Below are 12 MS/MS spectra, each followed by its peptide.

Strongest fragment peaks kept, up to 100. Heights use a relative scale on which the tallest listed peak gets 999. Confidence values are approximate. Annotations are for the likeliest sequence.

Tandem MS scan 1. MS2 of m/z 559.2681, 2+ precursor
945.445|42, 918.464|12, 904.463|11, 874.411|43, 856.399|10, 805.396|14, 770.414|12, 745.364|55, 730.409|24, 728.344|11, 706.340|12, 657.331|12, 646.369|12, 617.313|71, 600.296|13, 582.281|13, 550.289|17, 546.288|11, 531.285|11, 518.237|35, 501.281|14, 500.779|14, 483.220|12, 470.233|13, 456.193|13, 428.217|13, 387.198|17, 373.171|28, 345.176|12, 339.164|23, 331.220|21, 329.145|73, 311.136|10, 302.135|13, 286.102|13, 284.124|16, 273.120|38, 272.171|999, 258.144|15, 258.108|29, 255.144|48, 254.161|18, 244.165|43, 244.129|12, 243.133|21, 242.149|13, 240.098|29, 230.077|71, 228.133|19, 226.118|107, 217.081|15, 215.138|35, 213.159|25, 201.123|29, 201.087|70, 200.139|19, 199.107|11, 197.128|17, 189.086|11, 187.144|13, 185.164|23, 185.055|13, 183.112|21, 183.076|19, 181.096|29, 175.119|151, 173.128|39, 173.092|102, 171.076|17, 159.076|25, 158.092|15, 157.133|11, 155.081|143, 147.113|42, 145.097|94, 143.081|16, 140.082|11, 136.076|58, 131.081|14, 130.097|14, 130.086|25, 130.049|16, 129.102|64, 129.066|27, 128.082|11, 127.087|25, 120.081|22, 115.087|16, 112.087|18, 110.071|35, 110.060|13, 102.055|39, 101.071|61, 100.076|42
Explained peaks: 175.12 [y1], 272.17 [y2], 387.20 [y3], 518.24 [y4], 745.36 [y6], 874.41 [y7], 945.45 [y8], 173.09 [b2], 244.13 [b3], 373.17 [b4], 600.30 [b6], 158.09 [y1-NH3], 254.16 [y2-H2O], 255.14 [y2-NH3], 728.34 [y6-NH3], 856.40 [y7-H2O], 155.08 [b2-H2O], 226.12 [b3-H2O], 483.22 [b5-H2O], 145.10 [a2], 345.18 [a4], 183.08 [internal-AE-H2O], 200.14 [internal-QV-CO], 201.09 [internal-AE], 228.13 [internal-QV], 240.10 [internal-EQ-H2O], 258.11 [internal-EQ], 284.12 [internal-TAE-H2O], 302.14 [internal-TAE], 311.14 [internal-AEQ-H2O], 329.15 [internal-AEQ], 428.22 [internal-AEQV], 101.07 [imm(Q)], 102.06 [imm(E)], 112.09 [imm(R-NH3)]
Call: ATAEQVMDPR (99%)
Modifications: none
Molecular formula: C45H76N14O17S
Residues whose order the peaks leave open: A1-T2, Q5-V6

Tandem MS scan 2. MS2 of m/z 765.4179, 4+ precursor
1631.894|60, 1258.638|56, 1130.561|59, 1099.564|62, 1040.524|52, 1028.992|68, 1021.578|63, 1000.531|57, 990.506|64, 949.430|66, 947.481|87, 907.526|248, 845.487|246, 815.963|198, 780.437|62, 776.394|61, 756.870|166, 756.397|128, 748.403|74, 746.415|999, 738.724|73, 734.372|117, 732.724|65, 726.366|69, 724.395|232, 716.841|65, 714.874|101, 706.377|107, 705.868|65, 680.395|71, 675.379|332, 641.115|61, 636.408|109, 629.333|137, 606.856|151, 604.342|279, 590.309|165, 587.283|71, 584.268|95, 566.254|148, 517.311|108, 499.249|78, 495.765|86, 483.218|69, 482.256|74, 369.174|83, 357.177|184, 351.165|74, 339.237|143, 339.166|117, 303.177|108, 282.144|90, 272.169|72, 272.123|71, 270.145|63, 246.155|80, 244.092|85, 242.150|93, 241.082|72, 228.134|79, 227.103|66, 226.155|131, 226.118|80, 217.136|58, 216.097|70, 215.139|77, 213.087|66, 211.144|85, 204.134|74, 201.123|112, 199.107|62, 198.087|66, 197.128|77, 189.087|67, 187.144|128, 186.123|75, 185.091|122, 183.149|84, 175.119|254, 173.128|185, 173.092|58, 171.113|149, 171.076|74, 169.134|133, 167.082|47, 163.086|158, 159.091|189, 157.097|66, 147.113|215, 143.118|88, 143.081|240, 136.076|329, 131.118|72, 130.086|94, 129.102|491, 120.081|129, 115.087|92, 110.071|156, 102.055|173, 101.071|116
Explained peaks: 175.12 [y1], 246.16 [y2], 517.31 [y5], 604.34 [y6], 675.38 [y7], 746.42 [y8], 845.49 [y9], 714.87 [y15²⁺], 143.08 [b2], 272.12 [b3], 369.17 [b4], 482.26 [b5], 907.53 [b9], 780.44 [b16²⁺], 815.96 [b17²⁺], 738.72 [b23³⁺], 1130.56 [y12-NH3], 705.87 [y15-H2O²⁺], 351.17 [b4-H2O], 606.86 [b12-NH3²⁺], 115.09 [a2], 242.15 [internal-VAA], 282.14 [internal-PPS], 339.24 [internal-PIK], 357.18 [internal-PTSA], 483.22 [internal-PPSSN], 499.25 [internal-PTSAAA], 584.27 [internal-PPSSNT], 636.41 [internal-PIKPSI], 102.06 [imm(E)]
Call: AAEPIKPSIPKPTSAAAPPSSNTVAASSALAR (90%)
Modifications: none
Molecular formula: C133H224N38O44
Residues whose order the peaks leave open: K6-I9, P10-A16, P18-T23, S28-L30

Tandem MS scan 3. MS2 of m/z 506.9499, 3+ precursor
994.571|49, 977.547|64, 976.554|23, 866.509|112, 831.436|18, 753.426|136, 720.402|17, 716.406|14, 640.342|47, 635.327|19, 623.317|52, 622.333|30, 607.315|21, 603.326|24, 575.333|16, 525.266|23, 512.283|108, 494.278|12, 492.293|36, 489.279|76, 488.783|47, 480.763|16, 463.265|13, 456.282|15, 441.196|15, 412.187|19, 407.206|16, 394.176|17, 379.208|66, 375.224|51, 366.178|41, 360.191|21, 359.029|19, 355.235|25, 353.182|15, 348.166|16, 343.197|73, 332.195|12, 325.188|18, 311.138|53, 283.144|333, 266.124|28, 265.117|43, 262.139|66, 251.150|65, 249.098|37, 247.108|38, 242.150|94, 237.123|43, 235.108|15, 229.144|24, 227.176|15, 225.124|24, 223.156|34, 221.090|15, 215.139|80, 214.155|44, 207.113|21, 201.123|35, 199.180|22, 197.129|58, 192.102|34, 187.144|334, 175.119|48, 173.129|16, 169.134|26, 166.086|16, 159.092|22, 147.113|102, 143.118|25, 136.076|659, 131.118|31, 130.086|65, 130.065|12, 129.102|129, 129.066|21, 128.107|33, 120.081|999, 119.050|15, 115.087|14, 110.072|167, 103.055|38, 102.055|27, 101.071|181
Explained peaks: 147.11 [y1], 262.14 [y2], 375.22 [y3], 512.28 [y4], 640.34 [y5], 753.43 [y6], 866.51 [y7], 994.57 [y8], 311.14 [b2], 412.19 [b3], 525.27 [b4], 129.10 [y1-H2O], 130.09 [y1-NH3], 622.33 [y5-H2O], 623.32 [y5-NH3], 976.55 [y8-H2O], 977.55 [y8-NH3], 488.78 [y8-H2O²⁺], 489.28 [y8-NH3²⁺], 394.18 [b3-H2O], 283.14 [a2], 187.14 [internal-TL-CO], 197.13 [internal-TL-H2O], 199.18 [internal-IL-CO], 214.16 [internal-LQ-CO], 215.14 [internal-TL], 223.16 [internal-HL-CO], 227.18 [internal-IL], 237.12 [internal-YT-CO], 242.15 [internal-LQ], 247.11 [internal-YT-H2O], 251.15 [internal-HL], 265.12 [internal-YT], 266.12 [internal-QH], 325.19 [internal-TLQ-H2O], 343.20 [internal-TLQ], 355.24 [internal-LQI], 366.18 [internal-HLD], 379.21 [internal-LQH], 456.28 [internal-TLQI], 492.29 [internal-ILQH], 101.07 [imm(Q)], 110.07 [imm(H)], 120.08 [imm(F)], 136.08 [imm(Y)]
Call: FYTLQILQHLDK (99%)
Modifications: none
Molecular formula: C72H111N17O19
Residues whose order the peaks leave open: F1-Y2

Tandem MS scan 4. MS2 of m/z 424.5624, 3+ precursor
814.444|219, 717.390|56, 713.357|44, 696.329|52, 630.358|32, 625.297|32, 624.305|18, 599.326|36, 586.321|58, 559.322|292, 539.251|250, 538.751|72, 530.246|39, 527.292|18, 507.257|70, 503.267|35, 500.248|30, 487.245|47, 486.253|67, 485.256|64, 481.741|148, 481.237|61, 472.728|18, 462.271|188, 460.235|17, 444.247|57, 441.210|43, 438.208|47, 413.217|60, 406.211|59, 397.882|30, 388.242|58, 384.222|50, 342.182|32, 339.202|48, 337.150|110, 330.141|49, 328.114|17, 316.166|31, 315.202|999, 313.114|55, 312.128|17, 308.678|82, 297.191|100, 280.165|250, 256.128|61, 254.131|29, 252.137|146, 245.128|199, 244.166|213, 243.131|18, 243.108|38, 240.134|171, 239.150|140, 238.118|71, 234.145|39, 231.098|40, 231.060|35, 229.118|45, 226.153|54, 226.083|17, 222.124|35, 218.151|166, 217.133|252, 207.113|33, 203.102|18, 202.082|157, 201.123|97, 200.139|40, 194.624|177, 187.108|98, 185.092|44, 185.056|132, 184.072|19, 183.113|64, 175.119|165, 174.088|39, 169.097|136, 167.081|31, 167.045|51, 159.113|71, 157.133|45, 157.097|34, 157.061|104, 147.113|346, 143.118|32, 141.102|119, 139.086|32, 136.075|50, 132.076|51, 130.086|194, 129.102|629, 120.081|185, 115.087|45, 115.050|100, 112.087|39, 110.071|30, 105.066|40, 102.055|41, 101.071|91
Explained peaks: 147.11 [y1], 218.15 [y2], 315.20 [y3], 462.27 [y4], 559.32 [y5], 280.17 [y5²⁺], 630.36 [y6], 717.39 [y7], 814.44 [y8], 202.08 [b2], 330.14 [b3], 713.36 [b7], 129.10 [y1-H2O], 130.09 [y1-NH3], 200.14 [y2-H2O], 201.12 [y2-NH3], 297.19 [y3-H2O], 527.29 [y10-NH3²⁺], 184.07 [b2-H2O], 185.06 [b2-NH3], 312.13 [b3-H2O], 313.11 [b3-NH3], 441.21 [b4-NH3], 624.31 [b6-H2O], 625.30 [b6-NH3], 696.33 [b7-NH3], 174.09 [a2], 238.12 [internal-PSA-H2O], 256.13 [internal-PSA], 316.17 [internal-APF], 342.18 [internal-PFP], 384.22 [internal-KPSA], 413.22 [internal-APFP], 500.25 [internal-PSAPF], 101.07 [imm(Q)], 120.08 [imm(F)]
Call: SNQKPSAPFPAK (99%)
Modifications: none
Molecular formula: C57H90N16O17
Residues whose order the peaks leave open: S1-N2

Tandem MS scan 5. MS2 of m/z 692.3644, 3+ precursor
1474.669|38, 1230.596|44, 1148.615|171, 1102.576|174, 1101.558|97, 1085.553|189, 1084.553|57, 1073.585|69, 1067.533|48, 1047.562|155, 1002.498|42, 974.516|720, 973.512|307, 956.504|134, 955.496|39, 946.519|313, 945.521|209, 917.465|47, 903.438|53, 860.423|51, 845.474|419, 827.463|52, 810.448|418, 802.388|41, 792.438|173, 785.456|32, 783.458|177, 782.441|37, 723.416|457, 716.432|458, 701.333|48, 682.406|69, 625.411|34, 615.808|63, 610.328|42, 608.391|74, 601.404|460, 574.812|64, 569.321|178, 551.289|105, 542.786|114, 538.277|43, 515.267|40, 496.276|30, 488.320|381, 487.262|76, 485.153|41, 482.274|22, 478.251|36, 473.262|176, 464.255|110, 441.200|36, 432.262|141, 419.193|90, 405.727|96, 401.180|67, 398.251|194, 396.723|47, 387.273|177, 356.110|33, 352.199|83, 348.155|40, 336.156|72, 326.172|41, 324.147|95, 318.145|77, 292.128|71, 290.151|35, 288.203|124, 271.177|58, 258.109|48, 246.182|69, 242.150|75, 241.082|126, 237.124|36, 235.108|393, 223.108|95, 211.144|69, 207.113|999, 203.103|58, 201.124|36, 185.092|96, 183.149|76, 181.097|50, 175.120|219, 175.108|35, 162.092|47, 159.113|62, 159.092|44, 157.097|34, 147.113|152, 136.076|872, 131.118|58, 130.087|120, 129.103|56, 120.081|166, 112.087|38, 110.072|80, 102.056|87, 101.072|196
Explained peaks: 175.12 [y1], 288.20 [y2], 387.27 [y3], 488.32 [y4], 601.40 [y5], 716.43 [y6], 845.47 [y7], 974.52 [y8], 1102.58 [y9], 917.47 [y15²⁺], 242.15 [b2], 398.25 [b3], 608.39 [b5], 723.42 [b6], 810.45 [b7], 405.73 [b7²⁺], 973.51 [b8], 487.26 [b8²⁺], 551.29 [b9²⁺], 615.81 [b10²⁺], 271.18 [y2-NH3], 827.46 [y7-H2O], 956.50 [y8-H2O], 1085.55 [y9-NH3], 542.79 [y9-H2O²⁺], 792.44 [b7-H2O], 396.72 [b7-H2O²⁺], 955.50 [b8-H2O], 478.25 [b8-H2O²⁺], 1084.55 [b9-NH3], 945.52 [a8], 183.15 [internal-PL-CO], 201.12 [internal-TV], 211.14 [internal-PL], 258.11 [internal-QE], 292.13 [internal-YQ], 326.17 [internal-PLD], 482.27 [internal-RPLD], 101.07 [imm(Q)], 102.06 [imm(E)], 112.09 [imm(R-NH3)], 136.08 [imm(Y)]
Call: LQRPLDSYQEEDLTVLR (99%)
Modifications: none
Molecular formula: C90H147N25O31
Residues whose order the peaks leave open: L1-Q2, P4-L5

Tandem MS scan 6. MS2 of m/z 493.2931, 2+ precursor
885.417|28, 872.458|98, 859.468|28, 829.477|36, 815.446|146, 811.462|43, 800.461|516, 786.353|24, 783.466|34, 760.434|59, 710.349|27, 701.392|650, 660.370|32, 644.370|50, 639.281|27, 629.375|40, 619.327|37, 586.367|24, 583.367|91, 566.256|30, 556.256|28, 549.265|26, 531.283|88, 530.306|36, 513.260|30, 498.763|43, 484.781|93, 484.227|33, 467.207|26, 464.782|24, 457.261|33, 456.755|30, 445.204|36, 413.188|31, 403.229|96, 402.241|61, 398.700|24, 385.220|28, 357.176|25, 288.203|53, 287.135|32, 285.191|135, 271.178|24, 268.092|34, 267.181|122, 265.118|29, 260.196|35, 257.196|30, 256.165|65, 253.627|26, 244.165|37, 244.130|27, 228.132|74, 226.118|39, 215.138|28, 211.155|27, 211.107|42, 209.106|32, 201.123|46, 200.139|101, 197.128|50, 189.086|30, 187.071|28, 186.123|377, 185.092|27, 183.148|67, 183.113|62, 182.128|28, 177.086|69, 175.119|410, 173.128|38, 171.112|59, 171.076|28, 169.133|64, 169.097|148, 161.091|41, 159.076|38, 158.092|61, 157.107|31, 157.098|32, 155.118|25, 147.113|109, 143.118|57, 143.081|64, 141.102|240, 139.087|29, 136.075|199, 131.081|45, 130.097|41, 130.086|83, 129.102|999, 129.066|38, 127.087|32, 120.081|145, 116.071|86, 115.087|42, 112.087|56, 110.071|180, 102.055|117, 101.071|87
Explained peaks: 175.12 [y1], 288.20 [y2], 402.24 [y3], 531.28 [y4], 644.37 [y5], 701.39 [y6], 800.46 [y7], 464.78 [y8²⁺], 186.12 [b2], 285.19 [b3], 811.46 [b8], 157.11 [y1-H2O], 158.09 [y1-NH3], 271.18 [y2-NH3], 385.22 [y3-NH3], 169.10 [b2-NH3], 267.18 [b3-H2O], 257.20 [a3], 783.47 [a8], 484.78 [prec-NH3²⁺], 357.18 [internal-LEN], 102.06 [imm(E)], 112.09 [imm(R-NH3)]
Call: GKVGLENIR (99%)
Modifications: none
Molecular formula: C42H76N14O13
Residues whose order the peaks leave open: none

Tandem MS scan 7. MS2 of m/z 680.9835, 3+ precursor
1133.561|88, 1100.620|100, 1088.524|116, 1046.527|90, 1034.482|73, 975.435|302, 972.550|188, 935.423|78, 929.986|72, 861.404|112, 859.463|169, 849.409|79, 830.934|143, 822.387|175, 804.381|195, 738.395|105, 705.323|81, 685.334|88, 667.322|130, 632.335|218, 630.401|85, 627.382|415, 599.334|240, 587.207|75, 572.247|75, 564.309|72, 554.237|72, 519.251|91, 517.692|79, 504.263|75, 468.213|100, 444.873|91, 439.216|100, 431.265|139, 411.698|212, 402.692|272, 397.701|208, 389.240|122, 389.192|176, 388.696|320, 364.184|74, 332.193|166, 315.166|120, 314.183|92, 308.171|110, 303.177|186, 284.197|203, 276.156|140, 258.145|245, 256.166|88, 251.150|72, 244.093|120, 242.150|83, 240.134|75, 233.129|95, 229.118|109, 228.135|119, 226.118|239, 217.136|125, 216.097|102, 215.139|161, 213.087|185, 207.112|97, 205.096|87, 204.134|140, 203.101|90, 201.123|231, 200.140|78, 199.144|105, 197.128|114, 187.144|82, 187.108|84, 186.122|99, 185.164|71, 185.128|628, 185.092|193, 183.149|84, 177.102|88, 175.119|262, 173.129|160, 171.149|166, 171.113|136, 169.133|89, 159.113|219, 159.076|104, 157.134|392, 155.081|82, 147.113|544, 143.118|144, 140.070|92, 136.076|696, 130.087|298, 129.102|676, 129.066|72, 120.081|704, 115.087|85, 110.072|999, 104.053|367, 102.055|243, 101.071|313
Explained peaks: 147.11 [y1], 276.16 [y2], 389.24 [y3], 504.26 [y4], 632.34 [y5], 861.40 [y7], 975.44 [y8], 1088.52 [y9], 572.25 [b5], 685.33 [b6], 822.39 [b7], 411.70 [b7²⁺], 705.32 [b12²⁺], 129.10 [y1-H2O], 130.09 [y1-NH3], 258.15 [y2-H2O], 213.09 [b2-H2O], 554.24 [b5-H2O], 667.32 [b6-H2O], 804.38 [b7-H2O], 402.69 [b7-H2O²⁺], 935.42 [b8-H2O], 468.21 [b8-H2O²⁺], 102.06 [a1], 203.10 [a2], 308.17 [internal-HGL], 439.22 [internal-GLHM], 101.07 [imm(Q)], 104.05 [imm(M)], 110.07 [imm(H)], 120.08 [imm(F)]
Call: ETFHGLHMINNDQDIEK (99%)
Modifications: none
Molecular formula: C87H133N25O30S
Residues whose order the peaks leave open: E1-G5, N11-D12

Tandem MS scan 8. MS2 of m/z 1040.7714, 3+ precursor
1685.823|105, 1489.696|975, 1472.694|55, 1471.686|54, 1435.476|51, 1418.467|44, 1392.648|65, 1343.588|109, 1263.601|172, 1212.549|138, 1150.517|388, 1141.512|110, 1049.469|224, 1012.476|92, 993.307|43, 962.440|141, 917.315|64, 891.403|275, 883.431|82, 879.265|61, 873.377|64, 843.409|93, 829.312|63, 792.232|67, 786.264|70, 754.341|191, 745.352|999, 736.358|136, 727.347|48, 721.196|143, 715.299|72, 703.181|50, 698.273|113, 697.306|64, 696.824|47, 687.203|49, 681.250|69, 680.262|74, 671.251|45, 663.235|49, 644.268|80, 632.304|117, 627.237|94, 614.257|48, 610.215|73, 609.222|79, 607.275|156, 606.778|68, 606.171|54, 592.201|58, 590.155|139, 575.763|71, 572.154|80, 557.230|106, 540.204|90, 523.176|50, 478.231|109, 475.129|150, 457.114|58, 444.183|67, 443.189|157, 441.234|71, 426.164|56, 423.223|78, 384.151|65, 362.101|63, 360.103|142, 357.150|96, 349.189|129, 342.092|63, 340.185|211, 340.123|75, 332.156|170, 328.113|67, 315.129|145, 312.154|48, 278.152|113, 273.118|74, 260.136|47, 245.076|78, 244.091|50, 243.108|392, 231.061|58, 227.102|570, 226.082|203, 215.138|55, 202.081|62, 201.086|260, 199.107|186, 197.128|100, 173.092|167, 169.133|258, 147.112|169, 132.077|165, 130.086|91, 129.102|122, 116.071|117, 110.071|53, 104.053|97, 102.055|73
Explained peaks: 147.11 [y1], 278.15 [y2], 349.19 [y3], 478.23 [y4], 607.28 [y5], 754.34 [y6], 891.40 [y7], 962.44 [y8], 1049.47 [y9], 1150.52 [y10], 575.76 [y10²⁺], 1263.60 [y11], 632.30 [y11²⁺], 1392.65 [y12], 696.82 [y12²⁺], 1489.70 [y13], 745.35 [y13²⁺], 1685.82 [y15], 843.41 [y15²⁺], 201.09 [b2], 315.13 [b3], 443.19 [b4], 557.23 [b5], 644.27 [b6], 715.30 [b7], 1435.48 [b13], 129.10 [y1-H2O], 130.09 [y1-NH3], 1471.69 [y13-H2O], 426.16 [b4-NH3], 540.20 [b5-NH3], 627.24 [b6-NH3], 698.27 [b7-NH3], 829.31 [b8-NH3], 1418.47 [b13-NH3], 173.09 [a2], 169.13 [internal-PV-CO], 197.13 [internal-PV], 199.11 [internal-PE-CO], 202.08 [internal-NS], 215.14 [internal-IT], 226.08 [internal-EN-H2O], 227.10 [internal-PE], 231.06 [internal-DD], 243.11 [internal-NQ], 244.09 [internal-EN], 245.08 [internal-DE], 273.12 [internal-NSA], 312.15 [internal-DPV], 328.11 [internal-DDP], 340.19 [internal-PEI], 342.09 [internal-DDE-H2O], 357.15 [internal-NQN], 360.10 [internal-DDE], 362.10 [internal-MDD], 423.22 [internal-PVPE], 441.23 [internal-PEIT], 444.18 [internal-NQNS], 475.13 [internal-DDED], 102.06 [imm(E)], 104.05 [imm(M)], 110.07 [imm(H)], 1472.69 [y13-H2O iso1]
Call: AENQNSAMDDEDDPVPEITSAHFEEAMK (99%)
Modifications: none
Molecular formula: C128H194N34O53S2
Residues whose order the peaks leave open: A1-E2, M8-D13, P14-V15

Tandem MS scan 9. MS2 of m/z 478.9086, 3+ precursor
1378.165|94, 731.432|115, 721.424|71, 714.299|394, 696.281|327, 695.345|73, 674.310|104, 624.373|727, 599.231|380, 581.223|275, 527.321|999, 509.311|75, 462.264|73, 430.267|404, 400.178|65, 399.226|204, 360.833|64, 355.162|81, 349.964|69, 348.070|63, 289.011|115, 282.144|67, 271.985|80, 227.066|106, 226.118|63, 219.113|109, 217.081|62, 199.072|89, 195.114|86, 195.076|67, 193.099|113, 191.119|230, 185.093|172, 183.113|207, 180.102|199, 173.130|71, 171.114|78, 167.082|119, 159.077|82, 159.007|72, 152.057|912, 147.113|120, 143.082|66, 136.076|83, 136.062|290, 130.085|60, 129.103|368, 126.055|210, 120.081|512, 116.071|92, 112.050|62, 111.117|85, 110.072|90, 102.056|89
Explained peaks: 147.11 [y1], 430.27 [y4], 527.32 [y5], 624.37 [y6], 721.42 [y7], 714.30 [b6], 129.10 [y1-H2O], 130.09 [y1-NH3], 509.31 [y5-H2O], 227.07 [b2-H2O], 599.23 [b5-H2O], 696.28 [b6-H2O], 102.06 [a1], 217.08 [a2], 282.14 [internal-PPS]
Call: EDEKDPPPPPSVK (90%)
Modifications: none
Molecular formula: C63H99N15O23
Residues whose order the peaks leave open: E1-P6, P10-V12

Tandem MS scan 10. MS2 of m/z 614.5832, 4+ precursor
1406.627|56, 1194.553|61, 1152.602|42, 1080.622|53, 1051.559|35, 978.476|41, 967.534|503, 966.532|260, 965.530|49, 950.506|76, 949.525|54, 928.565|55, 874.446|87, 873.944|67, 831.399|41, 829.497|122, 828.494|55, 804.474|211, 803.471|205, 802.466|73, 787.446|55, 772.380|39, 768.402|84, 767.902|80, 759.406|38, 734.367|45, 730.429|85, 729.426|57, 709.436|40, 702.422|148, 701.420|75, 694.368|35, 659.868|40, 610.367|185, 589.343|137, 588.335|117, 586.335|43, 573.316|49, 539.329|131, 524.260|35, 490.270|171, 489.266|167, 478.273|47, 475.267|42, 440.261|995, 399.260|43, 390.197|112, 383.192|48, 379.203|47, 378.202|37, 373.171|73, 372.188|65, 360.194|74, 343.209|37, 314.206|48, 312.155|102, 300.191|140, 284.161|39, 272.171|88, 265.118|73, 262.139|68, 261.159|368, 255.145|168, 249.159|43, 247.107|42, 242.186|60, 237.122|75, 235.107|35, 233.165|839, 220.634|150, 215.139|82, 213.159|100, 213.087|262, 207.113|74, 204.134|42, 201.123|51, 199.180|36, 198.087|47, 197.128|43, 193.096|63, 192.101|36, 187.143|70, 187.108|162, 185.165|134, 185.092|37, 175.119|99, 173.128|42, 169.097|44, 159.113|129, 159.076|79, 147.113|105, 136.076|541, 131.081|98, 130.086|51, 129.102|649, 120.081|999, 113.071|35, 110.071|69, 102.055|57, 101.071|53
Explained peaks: 175.12 [y1], 272.17 [y2], 343.21 [y3], 440.26 [y4], 220.63 [y4²⁺], 539.33 [y5], 610.37 [y6], 709.44 [y7], 213.16 [b2], 586.34 [b12²⁺], 659.87 [b13²⁺], 767.90 [b15²⁺], 873.94 [b17²⁺], 255.15 [y2-NH3], 185.17 [a2], 312.16 [internal-PDV], 383.19 [internal-PDVA], 102.06 [imm(E)], 110.07 [imm(H)], 120.08 [imm(F)], 768.40 [b15²⁺ iso1], 874.45 [b17²⁺ iso1]
Call: VLKPPGGGHTNIFSEPDVAVPAPR (90%)
Modifications: none
Molecular formula: C111H175N31O32
Residues whose order the peaks leave open: V1-L2, K3-I12, S14-E15, P16-D17

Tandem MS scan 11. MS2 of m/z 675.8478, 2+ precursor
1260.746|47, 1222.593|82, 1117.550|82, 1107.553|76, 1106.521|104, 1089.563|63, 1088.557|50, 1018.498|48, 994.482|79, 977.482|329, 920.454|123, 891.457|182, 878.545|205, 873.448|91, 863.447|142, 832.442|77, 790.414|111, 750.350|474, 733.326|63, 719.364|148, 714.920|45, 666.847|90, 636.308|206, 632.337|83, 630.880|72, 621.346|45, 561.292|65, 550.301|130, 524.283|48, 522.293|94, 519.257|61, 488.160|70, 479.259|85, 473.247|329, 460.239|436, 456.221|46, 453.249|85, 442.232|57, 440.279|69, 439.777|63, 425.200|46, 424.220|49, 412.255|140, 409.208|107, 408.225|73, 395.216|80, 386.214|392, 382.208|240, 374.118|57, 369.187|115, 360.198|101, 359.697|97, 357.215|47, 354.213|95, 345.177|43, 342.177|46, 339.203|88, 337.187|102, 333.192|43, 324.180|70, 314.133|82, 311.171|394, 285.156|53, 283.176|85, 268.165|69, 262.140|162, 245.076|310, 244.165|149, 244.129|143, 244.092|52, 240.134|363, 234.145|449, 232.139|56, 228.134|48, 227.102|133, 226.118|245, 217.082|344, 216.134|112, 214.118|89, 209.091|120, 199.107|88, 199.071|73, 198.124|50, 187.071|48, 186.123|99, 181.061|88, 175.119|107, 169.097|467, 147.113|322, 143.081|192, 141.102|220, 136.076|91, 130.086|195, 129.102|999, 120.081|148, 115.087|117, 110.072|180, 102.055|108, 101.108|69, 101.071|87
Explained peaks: 147.11 [y1], 234.15 [y2], 460.24 [y4], 561.29 [y5], 832.44 [y8], 1018.50 [y10], 1222.59 [y12], 186.12 [b2], 333.19 [b3], 519.26 [b5], 632.34 [b6], 719.36 [b7], 790.41 [b8], 891.46 [b9], 1117.55 [b11], 129.10 [y1-H2O], 130.09 [y1-NH3], 216.13 [y2-H2O], 345.18 [y3-H2O], 442.23 [y4-H2O], 169.10 [b2-NH3], 873.45 [b9-H2O], 101.11 [a1], 1089.56 [a11], 666.85 [prec-H2O²⁺], 314.13 [internal-PES], 102.06 [imm(E)], 120.08 [imm(F)]
Call: KGFGELSATPESK (99%)
Modifications: none
Molecular formula: C59H95N15O21
Residues whose order the peaks leave open: G4-E5, P10-E11

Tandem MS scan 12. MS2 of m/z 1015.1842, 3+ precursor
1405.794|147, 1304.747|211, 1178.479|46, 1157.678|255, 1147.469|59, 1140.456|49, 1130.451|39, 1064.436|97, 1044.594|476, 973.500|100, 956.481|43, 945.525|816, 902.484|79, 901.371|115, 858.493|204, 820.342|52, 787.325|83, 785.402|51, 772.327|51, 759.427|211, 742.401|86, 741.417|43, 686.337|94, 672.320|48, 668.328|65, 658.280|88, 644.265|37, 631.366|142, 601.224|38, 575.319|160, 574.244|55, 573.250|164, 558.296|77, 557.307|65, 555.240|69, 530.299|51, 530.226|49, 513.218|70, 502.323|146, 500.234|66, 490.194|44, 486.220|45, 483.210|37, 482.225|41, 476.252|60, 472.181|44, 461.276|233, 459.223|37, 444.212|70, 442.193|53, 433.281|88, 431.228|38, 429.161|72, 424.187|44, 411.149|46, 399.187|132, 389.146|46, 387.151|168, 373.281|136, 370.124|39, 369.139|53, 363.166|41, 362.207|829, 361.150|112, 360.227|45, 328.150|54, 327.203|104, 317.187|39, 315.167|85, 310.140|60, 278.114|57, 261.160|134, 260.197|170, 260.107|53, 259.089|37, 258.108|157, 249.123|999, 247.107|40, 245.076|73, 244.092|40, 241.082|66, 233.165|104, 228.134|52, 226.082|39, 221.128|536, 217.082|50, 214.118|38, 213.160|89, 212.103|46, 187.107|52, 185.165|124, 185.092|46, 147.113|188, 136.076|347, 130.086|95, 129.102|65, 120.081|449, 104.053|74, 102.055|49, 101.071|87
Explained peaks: 147.11 [y1], 260.20 [y2], 373.28 [y3], 502.32 [y4], 631.37 [y5], 759.43 [y6], 858.49 [y7], 945.53 [y8], 1044.59 [y9], 1157.68 [y10], 1304.75 [y11], 1405.79 [y12], 249.12 [b2], 362.21 [b3], 461.28 [b4], 575.32 [b5], 973.50 [b9], 129.10 [y1-H2O], 130.09 [y1-NH3], 741.42 [y6-H2O], 742.40 [y6-NH3], 557.31 [b5-H2O], 558.30 [b5-NH3], 956.48 [b9-NH3], 221.13 [a2], 433.28 [a4], 185.17 [internal-LV-CO], 187.11 [internal-VS], 212.10 [internal-NP], 213.16 [internal-LV], 214.12 [internal-VN], 226.08 [internal-EN-H2O], 228.13 [internal-VQ], 233.17 [internal-FL-CO], 244.09 [internal-EN], 258.11 [internal-QE], 260.11 [internal-MQ], 261.16 [internal-FL], 278.11 [internal-NY], 310.14 [internal-PTE-H2O], 315.17 [internal-SVQ], 327.20 [internal-LVN], 328.15 [internal-PTE], 360.23 [internal-FLV], 369.14 [internal-QEE-H2O], 387.15 [internal-QEE], 389.15 [internal-MQE], 399.19 [internal-PTEA], 442.19 [internal-NPTE], 444.21 [internal-SVQE], 486.22 [internal-VQEE], 500.23 [internal-QEEI], 530.23 [internal-PTEAM], 101.07 [imm(Q)], 102.06 [imm(E)], 104.05 [imm(M)], 120.08 [imm(F)], 136.08 [imm(Y)]
Call: TFLVNPTEAMQENYTFLVSVQEEILK (99%)
Modifications: none
Molecular formula: C138H215N31O44S
Residues whose order the peaks leave open: T1-F2, P6-A9, M10-Y14

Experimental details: Sample source (organism): Drosophila melanogaster. Digest: trypsin. Fragment spectra were generated by HCD and measured on Q Exactive.